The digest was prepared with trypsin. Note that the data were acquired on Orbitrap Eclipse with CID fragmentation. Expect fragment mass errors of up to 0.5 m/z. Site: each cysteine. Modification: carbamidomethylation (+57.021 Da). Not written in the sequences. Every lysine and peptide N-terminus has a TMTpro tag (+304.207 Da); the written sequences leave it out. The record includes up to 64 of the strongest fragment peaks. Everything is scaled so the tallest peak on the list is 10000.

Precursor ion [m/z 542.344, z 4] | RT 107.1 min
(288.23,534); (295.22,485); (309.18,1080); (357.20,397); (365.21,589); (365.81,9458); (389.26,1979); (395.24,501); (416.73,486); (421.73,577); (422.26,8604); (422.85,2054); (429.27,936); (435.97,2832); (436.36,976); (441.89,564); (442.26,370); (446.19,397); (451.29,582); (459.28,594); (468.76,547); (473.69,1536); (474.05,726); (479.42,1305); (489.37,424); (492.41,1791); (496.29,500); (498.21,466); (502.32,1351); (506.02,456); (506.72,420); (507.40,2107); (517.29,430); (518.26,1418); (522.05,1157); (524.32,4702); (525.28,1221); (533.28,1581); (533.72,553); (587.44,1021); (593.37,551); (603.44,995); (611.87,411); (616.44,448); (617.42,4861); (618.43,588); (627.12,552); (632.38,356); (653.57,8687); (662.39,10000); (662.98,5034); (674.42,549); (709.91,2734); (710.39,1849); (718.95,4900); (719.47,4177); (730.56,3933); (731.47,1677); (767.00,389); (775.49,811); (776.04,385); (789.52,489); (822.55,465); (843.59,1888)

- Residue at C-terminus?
  R (arginine).

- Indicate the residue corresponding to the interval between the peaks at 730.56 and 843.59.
  Measured gap 113.03 versus residue mass 113.08: a match to leucine or isoleucine (L/I).

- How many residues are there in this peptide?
  18 residues in total.

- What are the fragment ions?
  y2+	288.23
y3+	389.26
y4+	502.32
b2+	518.26
y5+	603.44
b3+	617.42
b3+ isotope	618.43
y13++	662.39
y6+	674.42
y14++ or b11++	718.95
b4+	730.56
y7+	731.47
y15++	775.49
b5+	843.59

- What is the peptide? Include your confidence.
    VNVIIPPLALTGATLTIR (high, 99%)

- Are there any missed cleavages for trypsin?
  There are none.

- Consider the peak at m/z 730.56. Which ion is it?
  m/z 730.56, ion b4+, the first 4 residues (VNVI), charge 1+.